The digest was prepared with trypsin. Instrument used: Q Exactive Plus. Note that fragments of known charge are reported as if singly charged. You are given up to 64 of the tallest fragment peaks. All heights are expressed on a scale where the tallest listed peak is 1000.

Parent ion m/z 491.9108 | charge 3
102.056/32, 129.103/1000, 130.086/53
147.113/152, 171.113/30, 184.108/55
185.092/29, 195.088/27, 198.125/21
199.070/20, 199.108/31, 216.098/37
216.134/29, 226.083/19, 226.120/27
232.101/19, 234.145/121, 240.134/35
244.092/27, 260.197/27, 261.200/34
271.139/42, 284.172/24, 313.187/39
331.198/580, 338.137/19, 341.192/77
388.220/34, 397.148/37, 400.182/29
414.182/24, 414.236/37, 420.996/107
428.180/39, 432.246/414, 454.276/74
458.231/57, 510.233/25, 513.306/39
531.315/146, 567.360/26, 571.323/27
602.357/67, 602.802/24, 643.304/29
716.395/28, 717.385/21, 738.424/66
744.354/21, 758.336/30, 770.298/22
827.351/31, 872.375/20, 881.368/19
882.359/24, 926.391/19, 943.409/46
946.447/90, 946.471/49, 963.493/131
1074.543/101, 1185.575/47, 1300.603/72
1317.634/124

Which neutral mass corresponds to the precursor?
The m/z less the proton mass (1.00728), all multiplied by 3, is 1472.711 Da.

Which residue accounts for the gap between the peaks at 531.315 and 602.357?
Here the gap is 71.042, a match for alanine (A) with its residue mass of 71.037.

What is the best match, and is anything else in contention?
[Carbamidomethyl]-VNEKDDNAVTPSK (confidence 85%)

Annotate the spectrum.
immonium E 102.056; a(1) 129.103; y(1)-17 130.086; y(1) 147.113; int. AV 171.113; int. PS 185.092; int. TP 199.108; int. NE-28 216.098; y(2)-18 216.134; int. NE-18 226.083; y(2) 234.145; int. NE 244.092; b(2) 271.139; y(3)-18 313.187; y(3) 331.198; b(3) 400.182; y(4)-18 414.236; b(7)-17^2 428.180; y(4) 432.246; y(5)-18 513.306; y(5) 531.315; y(6) 602.357; b(5) 643.304; y(7) 716.395; b(6) 758.336; b(7) 872.375; b(8)-17 926.391; b(8) 943.409; y(9) 946.447; y(10) 1074.543; y(11)-18 1185.575; y(12)-17 1300.603; y(12) 1317.634

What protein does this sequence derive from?
Outer membrane lipoprotein-sorting protein (SAMN05444388_106153, A0A1M5Q2X5), residues 119 to 131.

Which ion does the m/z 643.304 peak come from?
m/z 643.304 is identified as b(5), representing the first 5 residues (VNEKD), charge 1+.